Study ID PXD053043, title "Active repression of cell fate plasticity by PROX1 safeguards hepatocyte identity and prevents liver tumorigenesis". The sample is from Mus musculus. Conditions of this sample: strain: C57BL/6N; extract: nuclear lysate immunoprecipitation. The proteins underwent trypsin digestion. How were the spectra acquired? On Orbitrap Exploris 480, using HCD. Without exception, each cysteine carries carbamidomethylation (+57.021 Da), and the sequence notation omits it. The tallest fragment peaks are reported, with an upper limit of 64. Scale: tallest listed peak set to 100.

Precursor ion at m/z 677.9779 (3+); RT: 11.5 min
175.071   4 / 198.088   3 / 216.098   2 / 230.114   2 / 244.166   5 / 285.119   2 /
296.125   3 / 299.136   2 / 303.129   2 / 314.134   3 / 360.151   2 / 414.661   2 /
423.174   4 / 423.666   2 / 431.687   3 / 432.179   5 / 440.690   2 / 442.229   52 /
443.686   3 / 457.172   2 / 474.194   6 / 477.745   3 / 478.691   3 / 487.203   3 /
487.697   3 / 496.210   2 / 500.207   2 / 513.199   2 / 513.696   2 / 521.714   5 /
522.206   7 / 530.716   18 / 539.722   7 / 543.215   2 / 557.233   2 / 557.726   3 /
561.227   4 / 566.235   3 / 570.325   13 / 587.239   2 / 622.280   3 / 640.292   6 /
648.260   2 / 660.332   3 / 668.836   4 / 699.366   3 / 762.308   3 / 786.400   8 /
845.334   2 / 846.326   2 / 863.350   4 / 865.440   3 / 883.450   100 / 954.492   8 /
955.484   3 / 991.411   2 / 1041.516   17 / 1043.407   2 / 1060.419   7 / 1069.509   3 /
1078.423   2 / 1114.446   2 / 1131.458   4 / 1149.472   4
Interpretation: SSQGNSSNTQSAPSEPASAPK, confident
Formula: C80H130N26O36 | Calculated monoisotopic mass: 2030.9141 Da | Precursor mass error: -1.1 ppm | Bonds covered: 15 of 20 | Protein match: Protein kinase C binding protein 1 (Zmynd8, Q80Y82) | Protein positions: 1121-1141 | Protein's organism: Mus musculus | Residues the ladder does not order: P16-A19, P20-K21
Peak assignments: 244.166: y2 | 570.325: y6 | 699.366: y7 | 786.400: y8 | 883.450: y9 | 442.229: y9²⁺ | 954.492: y10 | 477.745: y10²⁺ | 1041.516: y11 | 175.071: b2 | 303.129: b3 | 360.151: b4 | 474.194: b5 | 561.227: b6 | 648.260: b7 | 762.308: b8 | 863.350: b9 | 991.411: b10 | 1149.472: b12 | 865.440: y9-H2O | 285.119: b3-H2O | 457.172: b5-NH3 | 543.215: b6-H2O | 845.334: b9-H2O | 846.326: b9-NH3 | 1060.419: b11-H2O | 1131.458: b12-H2O | 198.088: int SQ-H2O | 216.098: int SQ | 230.114: int TQ | 296.125: int PSE-H2O | 314.134: int PSE